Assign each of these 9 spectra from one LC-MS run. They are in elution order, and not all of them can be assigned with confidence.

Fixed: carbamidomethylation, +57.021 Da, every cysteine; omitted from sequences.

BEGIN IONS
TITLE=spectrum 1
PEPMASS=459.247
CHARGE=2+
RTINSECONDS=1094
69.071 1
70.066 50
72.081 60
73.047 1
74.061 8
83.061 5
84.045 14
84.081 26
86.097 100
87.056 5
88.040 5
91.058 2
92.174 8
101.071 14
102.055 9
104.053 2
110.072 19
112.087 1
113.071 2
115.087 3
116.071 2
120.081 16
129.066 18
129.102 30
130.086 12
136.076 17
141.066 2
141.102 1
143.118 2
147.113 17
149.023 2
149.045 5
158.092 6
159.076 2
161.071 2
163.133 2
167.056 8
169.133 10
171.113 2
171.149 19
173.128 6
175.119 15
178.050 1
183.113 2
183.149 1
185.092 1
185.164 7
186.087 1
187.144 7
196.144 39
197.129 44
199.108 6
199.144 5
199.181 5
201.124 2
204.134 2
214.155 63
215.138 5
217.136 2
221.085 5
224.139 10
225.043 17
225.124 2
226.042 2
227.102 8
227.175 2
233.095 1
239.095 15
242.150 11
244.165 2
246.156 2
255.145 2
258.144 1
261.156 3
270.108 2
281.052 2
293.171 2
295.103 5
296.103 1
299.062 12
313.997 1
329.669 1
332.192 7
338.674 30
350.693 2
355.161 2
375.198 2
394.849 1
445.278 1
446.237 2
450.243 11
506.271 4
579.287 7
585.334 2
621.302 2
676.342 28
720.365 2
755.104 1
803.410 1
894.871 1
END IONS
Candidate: QIPEQFR
ID confidence: good
Modifications: none | From protein: peptidase Do (VSAL_I2667, B6ELY8) | Position in protein: 65-71 | Taxon: Aliivibrio salmonicida
Peaks accounted for:
immonium L/I: 86.097
a2+: 214.155
immonium P: 70.066
y5++: 338.674
y5+: 676.342
immonium F: 120.081
y1+: 175.119
immonium E-H2O: 84.045
a1+: 101.071
b2+: 242.150
y3+: 450.243
b2-H2O+: 224.139
immonium E: 102.055
y4+: 579.287
y1-NH3+: 158.092
int PEQ: 355.161
b2-NH3+: 225.124
y5-H2O++: 329.669
immonium R-NH3: 112.087

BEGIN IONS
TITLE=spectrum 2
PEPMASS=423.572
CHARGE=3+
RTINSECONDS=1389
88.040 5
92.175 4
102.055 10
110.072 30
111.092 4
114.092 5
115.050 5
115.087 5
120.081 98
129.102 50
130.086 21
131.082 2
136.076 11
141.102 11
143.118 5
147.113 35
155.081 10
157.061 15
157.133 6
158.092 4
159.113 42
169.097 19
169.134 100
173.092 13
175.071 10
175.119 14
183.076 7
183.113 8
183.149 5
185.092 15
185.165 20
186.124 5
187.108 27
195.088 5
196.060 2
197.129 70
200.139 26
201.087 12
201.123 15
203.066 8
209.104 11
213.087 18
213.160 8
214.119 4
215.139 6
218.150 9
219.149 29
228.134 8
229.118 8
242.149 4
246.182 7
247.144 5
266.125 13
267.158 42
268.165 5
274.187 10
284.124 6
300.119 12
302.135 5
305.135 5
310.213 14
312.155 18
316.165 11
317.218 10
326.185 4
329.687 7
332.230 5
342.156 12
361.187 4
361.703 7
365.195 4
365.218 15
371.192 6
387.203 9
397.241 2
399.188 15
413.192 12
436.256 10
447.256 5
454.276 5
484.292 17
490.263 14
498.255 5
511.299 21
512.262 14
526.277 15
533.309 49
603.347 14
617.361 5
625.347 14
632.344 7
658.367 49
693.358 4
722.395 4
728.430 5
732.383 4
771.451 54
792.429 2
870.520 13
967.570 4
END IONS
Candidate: VSDPVIFGHAVK
ID confidence: firm
Modifications: none | From protein: Isocitrate dehydrogenase [NADP] (icd, B6EIM0) | Position in protein: 263-274 | Taxon: Aliivibrio salmonicida
Peaks accounted for:
immonium F: 120.081
y7+: 771.451
y1-H2O+: 129.102
y6+: 658.367
y3++: 159.113
y1+: 147.113
immonium H: 110.072
b2+: 187.108
y5+: 511.299
y1-NH3+: 130.086
b2-H2O+: 169.097
int DPV: 312.155
y9++: 484.292
b4+: 399.188
b10++: 512.262
int PVI: 310.213
int GHA: 266.125
y8+: 870.520
int FGHA: 413.192
int SDP: 300.119
int FGH: 342.156
y3+: 317.218
y2+: 246.182
y6++: 329.687
b3-H2O+: 284.124
a4+: 371.192
immonium D: 88.040
y4+: 454.276
b3+: 302.135
b5+: 498.255
y9+: 967.570
int GHAV: 365.195

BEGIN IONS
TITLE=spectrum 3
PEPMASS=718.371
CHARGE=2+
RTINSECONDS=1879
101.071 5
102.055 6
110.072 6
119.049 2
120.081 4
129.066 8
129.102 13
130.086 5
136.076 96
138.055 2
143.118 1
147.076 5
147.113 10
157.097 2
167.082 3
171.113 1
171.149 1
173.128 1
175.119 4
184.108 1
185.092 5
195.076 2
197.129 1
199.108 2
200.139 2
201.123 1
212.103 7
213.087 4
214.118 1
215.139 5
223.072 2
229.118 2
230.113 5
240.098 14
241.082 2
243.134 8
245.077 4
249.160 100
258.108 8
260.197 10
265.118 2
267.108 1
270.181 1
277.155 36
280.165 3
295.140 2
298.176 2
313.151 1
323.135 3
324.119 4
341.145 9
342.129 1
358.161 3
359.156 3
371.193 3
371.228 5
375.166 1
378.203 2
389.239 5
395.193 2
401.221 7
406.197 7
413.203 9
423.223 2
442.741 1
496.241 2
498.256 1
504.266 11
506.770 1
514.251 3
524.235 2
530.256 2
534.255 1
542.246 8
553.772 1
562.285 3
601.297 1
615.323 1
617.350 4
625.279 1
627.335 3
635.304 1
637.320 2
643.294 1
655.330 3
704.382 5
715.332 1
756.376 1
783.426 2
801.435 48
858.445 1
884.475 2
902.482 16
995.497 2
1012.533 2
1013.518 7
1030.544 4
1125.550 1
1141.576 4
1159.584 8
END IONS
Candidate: YLEQTPSIDELK
ID confidence: firm
Modifications: none | From protein: Arsenate reductase (VSAL_I2385, B6EJT8) | Position in protein: 33-44 | Taxon: Aliivibrio salmonicida
Peaks accounted for:
a2+: 249.160
immonium Y: 136.076
y7+: 801.435
b2+: 277.155
y8+: 902.482
int EQ-H2O: 240.098
y1-H2O+: 129.102
y4+: 504.266
y2+: 260.197
y1+: 147.113
int EQT-H2O: 341.145
int PSID: 413.203
int LE: 243.134
int EQ: 258.108
y10+: 1159.584
int PSIDE: 542.246
y9-NH3+: 1013.518
int QT-H2O: 212.103
y7++: 401.221
b3+: 406.197
immonium E: 102.055
int PS: 185.092
y3-H2O+: 371.228
y6+: 704.382
y1-NH3+: 130.086
immonium Q: 101.071
int LE-CO: 215.139
y3+: 389.239
int QT: 230.113
y5+: 617.350
y9+: 1030.544
int DE: 245.077
y10-H2O+: 1141.576
int PS-H2O: 167.082
int PSIDEL: 655.330
int IDE: 358.161
int PSI-H2O: 280.165
int LEQ: 371.193
int EQT: 359.156
y7-H2O+: 783.426
y9-H2O+: 1012.533
a3+: 378.203
y8-H2O+: 884.475
int ID: 229.118
int PSI: 298.176
int PS-CO: 157.097
int TP: 199.108
b5+: 635.304
y8-H2O++: 442.741
int SI: 201.123
int SI-CO: 173.128
int TP-CO: 171.113
b4+: 534.255
y9-H2O++: 506.770
b6-NH3+: 715.332

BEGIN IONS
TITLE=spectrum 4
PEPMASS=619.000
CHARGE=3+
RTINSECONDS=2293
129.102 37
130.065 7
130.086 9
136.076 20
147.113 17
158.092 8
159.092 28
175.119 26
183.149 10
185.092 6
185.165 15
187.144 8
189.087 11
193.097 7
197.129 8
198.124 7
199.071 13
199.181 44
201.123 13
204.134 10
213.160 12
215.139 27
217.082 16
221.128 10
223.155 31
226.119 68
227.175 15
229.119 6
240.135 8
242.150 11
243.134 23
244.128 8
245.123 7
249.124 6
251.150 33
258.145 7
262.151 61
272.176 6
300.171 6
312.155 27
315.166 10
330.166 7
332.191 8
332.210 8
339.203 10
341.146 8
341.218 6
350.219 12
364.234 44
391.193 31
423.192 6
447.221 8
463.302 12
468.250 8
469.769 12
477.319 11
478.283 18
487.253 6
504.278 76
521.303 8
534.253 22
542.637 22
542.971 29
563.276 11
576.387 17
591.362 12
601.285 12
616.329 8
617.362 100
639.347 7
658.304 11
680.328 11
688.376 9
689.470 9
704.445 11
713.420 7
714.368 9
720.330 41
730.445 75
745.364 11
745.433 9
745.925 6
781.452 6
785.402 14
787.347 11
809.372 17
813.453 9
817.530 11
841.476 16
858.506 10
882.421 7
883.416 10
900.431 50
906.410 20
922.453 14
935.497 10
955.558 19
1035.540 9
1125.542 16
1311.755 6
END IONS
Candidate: IEDKDLADPQLLLESR
ID confidence: firm
Modifications: none | From protein: N-succinylarginine dihydrolase (astB, B6EQ59) | Position in protein: 409-424 | Taxon: Aliivibrio salmonicida
Peaks accounted for:
y5+: 617.362
y4+: 504.278
y6+: 730.445
y2+: 262.151
b8+: 900.431
y3+: 391.193
a2+: 215.139
y1+: 175.119
b2+: 243.134
y8+: 955.558
y8++: 478.283
y7-NH3+: 841.476
b10+: 1125.542
b7+: 785.402
y8-NH3++: 469.769
b5+: 601.285
b10++: 563.276
y7+: 858.506
int PQL: 339.203
b6+: 714.368
y4-NH3++: 244.128
int DPQ: 341.146
y1-NH3+: 158.092
b4-H2O+: 468.250
b8-H2O+: 882.421
y6-NH3+: 713.420
a3+: 330.166
y2-NH3+: 245.123
y4-NH3+: 487.253
Apparently also in the isolation window: IIHIVIQLIEKEM[Oxidation]EK [z=3] - y1+ 147.113, b2+ 227.175, b3+ 364.234, y3+ 423.192, b4+ 477.319, b5+ 576.387, y5+ 680.328, b6+ 689.470, y6+ 809.372, b7+ 817.530, y7+ 922.453, y8+ 1035.540

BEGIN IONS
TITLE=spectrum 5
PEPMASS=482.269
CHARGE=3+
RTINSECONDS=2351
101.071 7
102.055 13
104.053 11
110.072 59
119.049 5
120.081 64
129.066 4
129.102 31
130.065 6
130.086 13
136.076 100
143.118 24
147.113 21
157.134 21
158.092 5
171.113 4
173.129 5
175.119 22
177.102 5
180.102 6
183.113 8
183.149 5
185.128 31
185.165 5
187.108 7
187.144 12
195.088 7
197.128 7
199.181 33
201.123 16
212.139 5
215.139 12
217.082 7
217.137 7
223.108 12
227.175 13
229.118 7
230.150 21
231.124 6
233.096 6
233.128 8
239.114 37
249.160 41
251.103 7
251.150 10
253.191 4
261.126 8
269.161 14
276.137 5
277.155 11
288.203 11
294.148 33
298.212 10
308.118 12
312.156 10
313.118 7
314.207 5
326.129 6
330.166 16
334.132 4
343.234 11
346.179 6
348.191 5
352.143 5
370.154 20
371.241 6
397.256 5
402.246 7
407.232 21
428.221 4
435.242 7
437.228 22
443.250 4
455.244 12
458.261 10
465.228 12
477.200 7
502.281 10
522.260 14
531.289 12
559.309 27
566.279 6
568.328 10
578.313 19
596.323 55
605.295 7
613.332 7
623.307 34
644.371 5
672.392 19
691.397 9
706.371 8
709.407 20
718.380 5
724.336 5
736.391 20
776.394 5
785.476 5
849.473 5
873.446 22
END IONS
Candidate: HTMILLLTDIM[Oxidation]K
ID confidence: firm
Modifications: oxidation on M11 | From protein: inorganic diphosphatase (ppaC, B6ES08) | Position in protein: 246-257 | Taxon: Aliivibrio salmonicida
Peaks accounted for:
immonium H: 110.072
b5+: 596.323
b2+: 239.114
y5+: 623.307
y2+: 294.148
y1-H2O+: 129.102
y5-CH4SO+: 559.309
y2-CH4SO+: 230.150
y3+: 407.232
y1+: 147.113
b3+: 370.154
b6+: 709.407
y6+: 736.391
b5-H2O+: 578.313
y6-CH4SO+: 672.392
int LTD: 330.166
y4+: 522.260
y1-NH3+: 130.086
b4-H2O+: 465.228
y3-CH4SO+: 343.234
immonium M: 104.053
a5+: 568.328
y5++: 312.156
y4-CH4SO+: 458.261
b6-H2O+: 691.397
int TDIM[Oxidation]: 477.200
y5-H2O+: 605.295
int TMI: 346.179
y6-H2O+: 718.380
y7-CH4SO+: 785.476
y2-H2O+: 276.137
b3-H2O+: 352.143
y7+: 849.473
int LLTD: 443.250

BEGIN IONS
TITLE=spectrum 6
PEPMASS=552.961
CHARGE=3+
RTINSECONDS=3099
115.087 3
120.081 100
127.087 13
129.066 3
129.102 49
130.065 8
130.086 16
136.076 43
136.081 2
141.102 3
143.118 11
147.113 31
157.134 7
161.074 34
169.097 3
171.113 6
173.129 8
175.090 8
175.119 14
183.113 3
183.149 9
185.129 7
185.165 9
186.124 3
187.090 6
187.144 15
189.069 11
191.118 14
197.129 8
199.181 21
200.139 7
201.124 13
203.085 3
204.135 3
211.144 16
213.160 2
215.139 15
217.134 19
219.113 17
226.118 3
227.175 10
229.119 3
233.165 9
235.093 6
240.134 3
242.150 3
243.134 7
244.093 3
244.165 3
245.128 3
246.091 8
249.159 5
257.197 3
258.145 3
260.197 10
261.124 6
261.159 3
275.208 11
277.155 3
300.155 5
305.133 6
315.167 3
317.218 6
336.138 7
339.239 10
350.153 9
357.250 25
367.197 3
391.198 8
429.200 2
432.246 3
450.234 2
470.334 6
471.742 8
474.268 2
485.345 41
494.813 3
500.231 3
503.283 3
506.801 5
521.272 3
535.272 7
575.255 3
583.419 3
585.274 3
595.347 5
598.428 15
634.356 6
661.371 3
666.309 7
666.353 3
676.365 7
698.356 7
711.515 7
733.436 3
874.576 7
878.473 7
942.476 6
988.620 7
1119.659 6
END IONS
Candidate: unassigned

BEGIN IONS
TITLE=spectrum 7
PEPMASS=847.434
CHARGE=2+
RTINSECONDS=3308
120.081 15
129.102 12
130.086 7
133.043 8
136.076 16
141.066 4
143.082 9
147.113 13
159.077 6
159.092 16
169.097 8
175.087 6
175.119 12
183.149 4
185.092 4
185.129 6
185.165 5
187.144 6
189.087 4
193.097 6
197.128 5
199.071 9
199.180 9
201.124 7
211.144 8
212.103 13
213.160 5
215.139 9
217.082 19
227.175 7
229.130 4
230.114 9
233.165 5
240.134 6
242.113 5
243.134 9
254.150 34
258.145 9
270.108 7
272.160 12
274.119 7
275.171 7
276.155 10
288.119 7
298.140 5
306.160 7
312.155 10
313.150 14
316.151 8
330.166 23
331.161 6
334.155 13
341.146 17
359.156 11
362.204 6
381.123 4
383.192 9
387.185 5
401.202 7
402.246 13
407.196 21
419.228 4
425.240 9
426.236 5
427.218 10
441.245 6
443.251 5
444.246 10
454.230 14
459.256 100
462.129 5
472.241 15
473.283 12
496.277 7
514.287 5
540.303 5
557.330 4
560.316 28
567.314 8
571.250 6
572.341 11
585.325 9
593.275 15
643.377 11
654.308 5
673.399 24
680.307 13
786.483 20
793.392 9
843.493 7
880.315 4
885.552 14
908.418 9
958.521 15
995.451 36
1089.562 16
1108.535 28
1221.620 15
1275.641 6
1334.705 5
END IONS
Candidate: GTIFWMDSLAIPSGAK
ID confidence: firm
Modifications: none | From protein: Putrescine-binding periplasmic protein (potD, B6ELV1) | Position in protein: 250-265 | Taxon: Aliivibrio salmonicida
Peaks accounted for:
y5+: 459.256
b3-H2O+: 254.150
y11+: 1089.562
immonium W: 159.092
immonium F: 120.081
y10+: 958.521
int PSGA: 313.150
y1+: 147.113
b3+: 272.160
y1-H2O+: 129.102
y6+: 572.341
y7+: 643.377
y3-NH3+: 258.145
int DSL: 316.151
y2-NH3+: 201.124
y9+: 843.493
y3+: 275.171
y1-NH3+: 130.086
y12+: 1275.641
y4+: 362.204
y5-H2O+: 441.245
b2+: 159.077
int DSL-H2O: 298.140
int DSLA: 387.185
int PSG: 242.113
b2-H2O+: 141.066
b4+: 419.228
Apparently also in the isolation window: AASELLISDLSWMEK [z=2] - b2+ 143.082, b3+ 230.114, y2+ 276.155, b4+ 359.156, y3+ 407.196, b5+ 472.241, b6+ 585.325, y4+ 593.275, y5+ 680.307, y6+ 793.392, y7+ 908.418, y8+ 995.451, y9+ 1108.535, y10+ 1221.620, y11+ 1334.705

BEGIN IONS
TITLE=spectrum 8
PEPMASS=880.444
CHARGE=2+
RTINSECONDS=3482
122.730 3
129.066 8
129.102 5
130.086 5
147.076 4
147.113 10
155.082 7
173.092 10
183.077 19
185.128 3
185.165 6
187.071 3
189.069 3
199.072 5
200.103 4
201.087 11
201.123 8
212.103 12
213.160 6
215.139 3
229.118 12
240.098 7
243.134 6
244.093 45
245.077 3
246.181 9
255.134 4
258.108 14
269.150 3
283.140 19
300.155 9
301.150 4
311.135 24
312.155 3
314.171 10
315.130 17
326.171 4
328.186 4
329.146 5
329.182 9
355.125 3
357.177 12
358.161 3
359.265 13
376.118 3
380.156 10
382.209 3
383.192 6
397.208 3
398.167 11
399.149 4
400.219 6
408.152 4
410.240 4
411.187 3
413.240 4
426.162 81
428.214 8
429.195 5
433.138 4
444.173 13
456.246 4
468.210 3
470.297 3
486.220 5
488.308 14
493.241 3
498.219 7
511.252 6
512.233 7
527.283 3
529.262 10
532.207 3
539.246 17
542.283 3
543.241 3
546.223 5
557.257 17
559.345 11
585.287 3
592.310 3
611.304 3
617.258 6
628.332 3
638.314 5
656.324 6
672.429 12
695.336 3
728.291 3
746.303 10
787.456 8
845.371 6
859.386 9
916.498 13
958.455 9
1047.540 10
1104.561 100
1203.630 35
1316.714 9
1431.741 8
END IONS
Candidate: EAGADLVGMEDLAELVK
ID confidence: firm
Modifications: none | From protein: Large ribosomal subunit protein uL1 (rplA, B6ENR6) | Position in protein: 89-105 | Taxon: Aliivibrio salmonicida
Peaks accounted for:
y10+: 1104.561
b5-H2O+: 426.162
int GAD: 244.093
y11+: 1203.630
b4-H2O+: 311.135
b2-H2O+: 183.077
int AGAD: 315.130
b6+: 557.257
b6-H2O+: 539.246
y4+: 488.308
b3+: 258.108
y8+: 916.498
y3+: 359.265
b5+: 444.173
int DL: 229.118
int GADL: 357.177
y6+: 672.429
y5+: 559.345
b2+: 201.087
int LAE: 314.171
a6+: 529.262
y1+: 147.113
y9+: 1047.540
a2+: 173.092
int ADL: 300.155
y2+: 246.181
y12+: 1316.714
y7+: 787.456
int DL-CO: 201.123
y13+: 1431.741
int AG: 129.066
b3-H2O+: 240.098
int LV-CO: 185.165
int EL: 243.134
b7+: 656.324
int LV: 213.160
y1-NH3+: 130.086
b7-H2O+: 638.314
y1-H2O+: 129.102
b4+: 329.146
int EDLA: 429.195
int GMED: 433.138
a4+: 301.150
int AGA: 200.103
int DLV: 328.186
int AELV: 413.240
int EDL: 358.161
int AD: 187.071
a7+: 628.332
int GM: 189.069
b8-H2O+: 695.336
y4-H2O+: 470.297
int LA: 185.128
int EL-CO: 215.139
int MED: 376.118
int ED: 245.077

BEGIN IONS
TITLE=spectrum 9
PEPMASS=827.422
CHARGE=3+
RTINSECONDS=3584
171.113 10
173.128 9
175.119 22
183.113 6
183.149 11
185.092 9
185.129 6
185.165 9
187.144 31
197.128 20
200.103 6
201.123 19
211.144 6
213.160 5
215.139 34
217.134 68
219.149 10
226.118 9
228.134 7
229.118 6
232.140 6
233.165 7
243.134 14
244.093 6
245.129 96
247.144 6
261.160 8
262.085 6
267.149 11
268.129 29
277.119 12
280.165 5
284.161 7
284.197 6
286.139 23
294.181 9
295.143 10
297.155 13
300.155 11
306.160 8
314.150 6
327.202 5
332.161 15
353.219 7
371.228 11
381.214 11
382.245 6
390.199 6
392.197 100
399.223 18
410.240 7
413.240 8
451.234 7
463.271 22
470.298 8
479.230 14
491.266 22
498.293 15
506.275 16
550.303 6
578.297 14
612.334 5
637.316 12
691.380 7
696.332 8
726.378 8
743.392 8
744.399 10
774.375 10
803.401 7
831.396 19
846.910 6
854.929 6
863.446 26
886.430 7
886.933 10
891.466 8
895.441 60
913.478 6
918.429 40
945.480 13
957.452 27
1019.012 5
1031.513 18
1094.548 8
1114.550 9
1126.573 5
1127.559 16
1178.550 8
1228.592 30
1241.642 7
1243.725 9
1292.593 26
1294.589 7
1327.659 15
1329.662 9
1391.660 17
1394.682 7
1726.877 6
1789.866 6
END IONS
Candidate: ISPFFVPSTIVNM[Oxidation]ISGHMSIMR
ID confidence: firm
Modifications: oxidation on M13 | From protein: 3-oxoacyl-[acyl-carrier-protein] synthase 2 (fabF, B6EJ01) | Position in protein: 130-151 | Taxon: Aliivibrio salmonicida
Peaks accounted for:
int PFF: 392.197
y4-NH3++: 245.129
y16++: 895.441
y8+: 918.429
y11-CH4SO+: 1228.592
int PST-H2O: 268.129
y11+: 1292.593
y16-CH4SO++: 863.446
int PST: 286.139
y1+: 175.119
int PFFV: 491.266
y7+: 831.396
b2+: 201.123
int PSTI: 399.223
y9+: 1031.513
y12+: 1391.660
y4+: 506.275
int PSTIV: 498.293
int SPF: 332.161
y12-CH4SO+: 1327.659
int SPFF: 479.230
y5+: 637.316
y16-NH3++: 886.933
y6+: 774.375
a2+: 173.128
y10-CH4SO+: 1114.550
y10+: 1178.550
y2+: 306.160
y12++: 696.332
int VPS: 284.161
y16-H2O++: 886.430
b6+: 691.380
y14++: 803.401
b17-H2O++: 913.478
y16+: 1789.866
b2-H2O+: 183.113
int SPF-H2O: 314.150
y15++: 846.910
int IVN: 327.202
int PSTIVN: 612.334
b3-H2O+: 280.165

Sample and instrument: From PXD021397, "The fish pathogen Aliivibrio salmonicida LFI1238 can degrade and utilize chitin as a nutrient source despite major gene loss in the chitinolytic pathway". Origin (species): Aliivibrio salmonicida LFI1238. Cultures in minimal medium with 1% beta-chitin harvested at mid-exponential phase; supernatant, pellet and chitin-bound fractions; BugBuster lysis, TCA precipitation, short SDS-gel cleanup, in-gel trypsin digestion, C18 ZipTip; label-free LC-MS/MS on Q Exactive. Experimental condition: strain: LFI1238; medium: minimal medium with 1% beta-chitin as sole carbon source; time: mid-exponential phase. Proteolysis was carried out with trypsin. Recorded with HCD fragmentation (instrument: Q Exactive).